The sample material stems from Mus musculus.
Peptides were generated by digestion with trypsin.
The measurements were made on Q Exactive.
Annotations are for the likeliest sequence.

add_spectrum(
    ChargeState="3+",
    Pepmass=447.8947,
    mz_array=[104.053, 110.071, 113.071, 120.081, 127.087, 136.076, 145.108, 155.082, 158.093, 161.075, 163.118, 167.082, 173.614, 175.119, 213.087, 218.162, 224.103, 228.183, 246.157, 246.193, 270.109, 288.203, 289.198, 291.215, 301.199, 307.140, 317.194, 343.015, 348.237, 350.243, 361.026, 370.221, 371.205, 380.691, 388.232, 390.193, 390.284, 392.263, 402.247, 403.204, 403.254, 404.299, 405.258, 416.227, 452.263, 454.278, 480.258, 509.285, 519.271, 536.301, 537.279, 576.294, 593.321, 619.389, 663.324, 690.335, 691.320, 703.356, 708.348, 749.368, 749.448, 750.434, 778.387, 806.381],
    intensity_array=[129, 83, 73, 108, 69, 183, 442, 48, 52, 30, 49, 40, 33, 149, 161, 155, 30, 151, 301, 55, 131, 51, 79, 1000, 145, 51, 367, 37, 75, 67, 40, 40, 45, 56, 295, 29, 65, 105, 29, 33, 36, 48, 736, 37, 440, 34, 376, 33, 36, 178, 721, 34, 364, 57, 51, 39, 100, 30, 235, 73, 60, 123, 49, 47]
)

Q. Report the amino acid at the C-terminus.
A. Lysine, i.e. K.

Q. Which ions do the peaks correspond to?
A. 291.215 y1 +K(itraq4); 405.258 y2 +N; 536.301 y3 +M; 593.321 y4 +G; 708.348 y5 +N(deam); 403.204 y6^2+ +P; 246.157 b1 +(itraq4)-T; 317.194 b2 +A; 480.258 b3 +Y; 537.279 b4 +G; 806.381 b7 +PN(deam)G; 388.232 y2-17; 576.294 y4-17; 691.320 y5-17; 519.271 b4-18; 218.162 a1; 289.198 a2; 452.263 a3; 509.285 a4; 778.387 a7; 127.087 internal GP-28; 155.082 internal GP; 213.087 internal PN(deam); 270.109 internal GPN(deam); 104.053 imm(M); 136.076 imm(Y); 145.108 whole tag

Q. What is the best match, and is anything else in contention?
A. (itraq4)-TAYGPN(deam)GMNK(itraq4) (0.99)

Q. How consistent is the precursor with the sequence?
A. The calculated value is m/z 447.8952, and the resulting error is -1.2 ppm.

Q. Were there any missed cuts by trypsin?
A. Missed cleavages: none.